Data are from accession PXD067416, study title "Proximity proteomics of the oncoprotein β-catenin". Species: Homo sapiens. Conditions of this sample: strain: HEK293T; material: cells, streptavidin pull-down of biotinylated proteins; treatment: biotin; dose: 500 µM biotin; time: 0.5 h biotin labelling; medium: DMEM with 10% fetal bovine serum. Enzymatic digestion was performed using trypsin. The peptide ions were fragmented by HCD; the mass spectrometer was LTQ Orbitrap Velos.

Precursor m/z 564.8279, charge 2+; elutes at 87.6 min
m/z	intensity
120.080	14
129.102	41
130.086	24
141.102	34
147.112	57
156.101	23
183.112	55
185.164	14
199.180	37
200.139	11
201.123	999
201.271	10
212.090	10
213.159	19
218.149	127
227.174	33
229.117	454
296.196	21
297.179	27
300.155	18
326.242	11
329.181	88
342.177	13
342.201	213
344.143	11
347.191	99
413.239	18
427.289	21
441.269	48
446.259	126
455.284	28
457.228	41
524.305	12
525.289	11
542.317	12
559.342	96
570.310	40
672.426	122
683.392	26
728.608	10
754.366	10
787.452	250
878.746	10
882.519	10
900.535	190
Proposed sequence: DLLDLLVEAK (99%)
Mods: none
Molecular formula: C51H89N11O17
Monoisotopic mass: 1127.6438 Da
Neutral mass: 1127.641 Da
Stretches of unproven order: D1-L2
Annotation: y1-18 (129.102) | y1-17 (130.086) | y1 (147.112) | int(LV-28) (185.164) | int(LL-28) (199.180) | y2-18 (200.139) | a2 (201.123) | int(LV) (213.159) | y2 (218.149) | int(LL) (227.174) | b2 (229.117) | int(VEA) (300.155) | int(LLV) (326.242) | y3-18 (329.181) | b3 (342.201) | y3 (347.191) | int(LVEA) (413.239) | int(DLLV) (441.269) | y4 (446.259) | int(LLDL) (455.284) | b4 (457.228) | y5-17 (542.317) | y5 (559.342) | b5 (570.310) | y6 (672.426) | b6 (683.392) | y7 (787.452) | y8-18 (882.519) | y8 (900.535)